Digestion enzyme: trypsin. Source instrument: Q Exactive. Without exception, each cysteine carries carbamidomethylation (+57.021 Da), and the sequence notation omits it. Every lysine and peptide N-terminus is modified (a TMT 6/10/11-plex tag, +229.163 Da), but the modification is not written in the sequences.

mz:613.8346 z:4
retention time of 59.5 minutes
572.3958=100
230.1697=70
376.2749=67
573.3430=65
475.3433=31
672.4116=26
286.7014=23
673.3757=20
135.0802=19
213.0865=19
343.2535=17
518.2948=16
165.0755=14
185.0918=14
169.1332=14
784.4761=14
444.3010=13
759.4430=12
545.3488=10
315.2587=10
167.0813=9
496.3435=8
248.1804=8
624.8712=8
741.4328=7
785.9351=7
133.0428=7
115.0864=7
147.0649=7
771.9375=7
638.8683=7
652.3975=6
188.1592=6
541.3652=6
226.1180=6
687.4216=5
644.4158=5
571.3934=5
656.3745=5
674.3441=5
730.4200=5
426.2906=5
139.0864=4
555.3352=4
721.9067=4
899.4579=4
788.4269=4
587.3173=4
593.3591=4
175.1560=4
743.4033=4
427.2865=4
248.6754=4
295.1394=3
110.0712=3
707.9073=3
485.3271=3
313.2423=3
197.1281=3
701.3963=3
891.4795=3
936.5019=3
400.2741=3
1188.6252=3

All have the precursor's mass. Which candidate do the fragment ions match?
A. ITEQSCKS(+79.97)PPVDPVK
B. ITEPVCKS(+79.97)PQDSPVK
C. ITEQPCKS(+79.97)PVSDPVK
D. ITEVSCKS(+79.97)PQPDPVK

(D)
Matched b and y ions by option: 10 for A, 7 for B, 9 for C and 12 for D.

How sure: very high
Fragment matches:
  133.04 imm. C(cam)
  169.13 PV-CO internal
  185.09 PD-CO internal
  197.13 PV internal
  213.09 PD internal
  226.12 PQ internal
  230.17 whole tag
  286.70 y3++
  315.26 a1+
  343.25 b1+
  376.27 y1+
  426.29 b2-H2O+
  444.30 b2+
  475.34 y2+
  518.29 CK internal
  545.35 a3+
  555.34 b3-H2O+
  572.40 y3+
  573.34 b3+
  638.87 b7++
  644.42 a4+
  672.41 b4+
  673.38 b8-H3PO4++
  687.42 y4+
  721.91 b9-H3PO4++
  741.43 b5-H2O+
  759.44 b5+
  784.48 y5+
  785.94 b10-H3PO4++